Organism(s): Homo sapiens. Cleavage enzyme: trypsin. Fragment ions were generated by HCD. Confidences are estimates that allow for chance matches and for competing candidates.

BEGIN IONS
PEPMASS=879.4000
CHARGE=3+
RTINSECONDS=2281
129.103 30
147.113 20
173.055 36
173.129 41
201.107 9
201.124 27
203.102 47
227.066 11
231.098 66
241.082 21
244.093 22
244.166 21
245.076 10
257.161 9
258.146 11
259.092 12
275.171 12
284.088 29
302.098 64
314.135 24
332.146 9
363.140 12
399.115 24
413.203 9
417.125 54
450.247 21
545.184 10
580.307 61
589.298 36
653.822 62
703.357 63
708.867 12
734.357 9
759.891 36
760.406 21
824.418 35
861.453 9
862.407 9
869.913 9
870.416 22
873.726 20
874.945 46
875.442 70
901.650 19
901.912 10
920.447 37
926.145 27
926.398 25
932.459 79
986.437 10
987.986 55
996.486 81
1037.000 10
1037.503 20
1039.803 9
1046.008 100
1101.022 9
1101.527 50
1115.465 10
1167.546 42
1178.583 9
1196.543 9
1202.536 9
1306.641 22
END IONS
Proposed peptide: DGEDQTQDVELVETRPAGDGTFQK isolated at M+1
Est. probability: 70%
Competing matches: DGEDQ[+0.9840]TQDVELVETRPAGDGTFQK (15%); DGEDQTQ[+0.9840]DVELVETRPAGDGTFQK (5%)
Taxon: Homo sapiens
Fragment assignments (first sequence): 129.10 = y1-H2O, 147.11 = y1, 173.06 = b2, 203.10 = internal ET-CO, 227.07 = internal ED-H2O, 231.10 = internal ET, 244.09 = internal DQ, 245.08 = internal ED, 257.16 = y2-H2O, 258.15 = y2-NH3, 275.17 = y2, 284.09 = b3-H2O, 302.10 = b3, 399.12 = b4-H2O, 417.13 = b4, 545.18 = b5, 580.31 = y5, 589.30 = y11^2, 653.82 = y12^2, 703.36 = y13^2, 734.36 = y7-H2O, 759.89 = y14^2, 824.42 = y15^2, 920.45 = y9, 1037.00 = y19-H2O^2, 1037.50 = y19-NH3^2, 1046.01 = y19^2, 1101.53 = y20-NH3^2, 1167.55 = y21^2, 1306.64 = y12